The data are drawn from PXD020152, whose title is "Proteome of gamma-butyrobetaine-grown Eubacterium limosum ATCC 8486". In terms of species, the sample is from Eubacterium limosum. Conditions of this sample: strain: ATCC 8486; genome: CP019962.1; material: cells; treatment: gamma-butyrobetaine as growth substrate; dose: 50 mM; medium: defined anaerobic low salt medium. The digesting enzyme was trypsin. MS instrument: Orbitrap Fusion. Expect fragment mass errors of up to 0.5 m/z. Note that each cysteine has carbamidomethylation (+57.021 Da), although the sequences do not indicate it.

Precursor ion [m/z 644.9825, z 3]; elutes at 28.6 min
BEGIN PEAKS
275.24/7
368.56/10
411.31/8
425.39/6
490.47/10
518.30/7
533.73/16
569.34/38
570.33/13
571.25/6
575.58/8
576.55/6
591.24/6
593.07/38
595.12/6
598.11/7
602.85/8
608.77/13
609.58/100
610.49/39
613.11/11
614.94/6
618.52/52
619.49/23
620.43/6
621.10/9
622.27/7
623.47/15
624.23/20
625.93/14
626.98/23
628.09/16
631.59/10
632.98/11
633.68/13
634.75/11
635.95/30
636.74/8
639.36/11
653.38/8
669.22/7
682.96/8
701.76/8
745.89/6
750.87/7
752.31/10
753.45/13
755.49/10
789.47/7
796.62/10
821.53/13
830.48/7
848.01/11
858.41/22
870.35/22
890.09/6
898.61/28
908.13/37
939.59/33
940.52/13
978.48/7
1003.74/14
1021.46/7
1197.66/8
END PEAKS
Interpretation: HGFTPLVCIGDSMQDKK [confident]
PTMs: only the fixed ones; Molecular formula: C83H133N23O26S2; Monoisotopic mass: 1931.9234 Da; Order taken from the database: P5-L6, G10-D11, S12-M13, Q14-D15
Assigned peaks: y2 = 275.24; y4 = 518.30; y10^2+ = 591.24; precursor-18^3+ = 639.36; b6 = 653.38; y13^2+ = 745.89; b7 = 752.31; y14^2+ = 796.62; y15^2+ = 870.35; y16^2+ = 898.61; y8 = 908.13; y9 = 1021.46; b11 = 1197.66